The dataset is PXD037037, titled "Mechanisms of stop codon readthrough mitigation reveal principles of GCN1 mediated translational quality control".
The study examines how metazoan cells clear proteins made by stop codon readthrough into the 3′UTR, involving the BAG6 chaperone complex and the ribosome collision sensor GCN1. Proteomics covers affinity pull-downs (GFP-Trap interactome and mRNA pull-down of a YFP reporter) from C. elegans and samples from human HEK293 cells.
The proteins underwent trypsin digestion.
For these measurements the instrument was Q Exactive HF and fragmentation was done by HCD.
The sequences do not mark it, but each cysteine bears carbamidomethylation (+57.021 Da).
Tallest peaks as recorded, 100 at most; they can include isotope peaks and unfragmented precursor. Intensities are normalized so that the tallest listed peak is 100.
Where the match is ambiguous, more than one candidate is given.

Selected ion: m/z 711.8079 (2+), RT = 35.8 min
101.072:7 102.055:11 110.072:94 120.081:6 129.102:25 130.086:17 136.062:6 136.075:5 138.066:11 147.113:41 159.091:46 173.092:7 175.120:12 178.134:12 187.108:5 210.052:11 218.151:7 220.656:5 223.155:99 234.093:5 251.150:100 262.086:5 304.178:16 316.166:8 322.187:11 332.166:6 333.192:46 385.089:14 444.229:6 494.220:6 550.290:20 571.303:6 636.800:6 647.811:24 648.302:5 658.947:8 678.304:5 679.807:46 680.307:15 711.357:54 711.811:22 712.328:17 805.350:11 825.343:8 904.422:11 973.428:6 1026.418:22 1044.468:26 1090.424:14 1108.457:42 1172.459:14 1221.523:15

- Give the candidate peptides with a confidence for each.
  HLAM(+15.99)EM(+15.99)SEEWK
Assignment confidence: secure

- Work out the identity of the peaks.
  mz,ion
102.055,imm(E)
110.072,imm(H)
129.102,y1-H2O+
130.086,y1-NH3+
147.113,y1+
159.091,imm(W)
223.155,a2+
251.150,b2+
304.178,b3-H2O+
316.166,y2-NH3+
322.187,b3+
332.166,int LAM(+15.99)
333.192,y2+
678.304,y5+
679.807,prec-CH4SO++
680.307,prec-CH4SO++ M+1
825.343,y6+
1026.418,b9-CH4SO+
1090.424,b9+
1108.457,y9-CH4SO+
1172.459,y9+